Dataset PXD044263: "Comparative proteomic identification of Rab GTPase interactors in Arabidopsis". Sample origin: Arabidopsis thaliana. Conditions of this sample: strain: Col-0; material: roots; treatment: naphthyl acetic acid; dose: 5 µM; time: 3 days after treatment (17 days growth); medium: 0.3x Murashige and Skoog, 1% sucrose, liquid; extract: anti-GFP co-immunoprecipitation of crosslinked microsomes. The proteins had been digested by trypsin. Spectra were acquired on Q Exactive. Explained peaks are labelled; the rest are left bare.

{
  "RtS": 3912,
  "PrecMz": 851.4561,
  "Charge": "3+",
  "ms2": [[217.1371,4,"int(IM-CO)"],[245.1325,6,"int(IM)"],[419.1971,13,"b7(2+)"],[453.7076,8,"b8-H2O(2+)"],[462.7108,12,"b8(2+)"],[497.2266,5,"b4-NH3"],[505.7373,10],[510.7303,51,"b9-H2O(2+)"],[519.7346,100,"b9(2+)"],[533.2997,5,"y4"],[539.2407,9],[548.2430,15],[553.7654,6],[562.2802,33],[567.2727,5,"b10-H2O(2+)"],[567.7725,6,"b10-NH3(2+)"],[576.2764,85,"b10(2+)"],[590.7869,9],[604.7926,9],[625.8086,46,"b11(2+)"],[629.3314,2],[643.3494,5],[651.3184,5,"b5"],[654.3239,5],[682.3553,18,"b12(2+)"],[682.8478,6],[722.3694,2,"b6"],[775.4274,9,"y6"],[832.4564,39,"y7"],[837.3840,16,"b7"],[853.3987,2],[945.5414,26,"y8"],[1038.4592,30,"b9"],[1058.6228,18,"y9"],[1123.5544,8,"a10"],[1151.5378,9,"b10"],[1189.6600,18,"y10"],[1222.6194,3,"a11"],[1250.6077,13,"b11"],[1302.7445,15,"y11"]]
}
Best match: ELRDHADSNIVIMLIGNKTD[Carbamidomethyl]LK
Confidence in the match: more likely than not, 65%
Alternative assignments: nothing close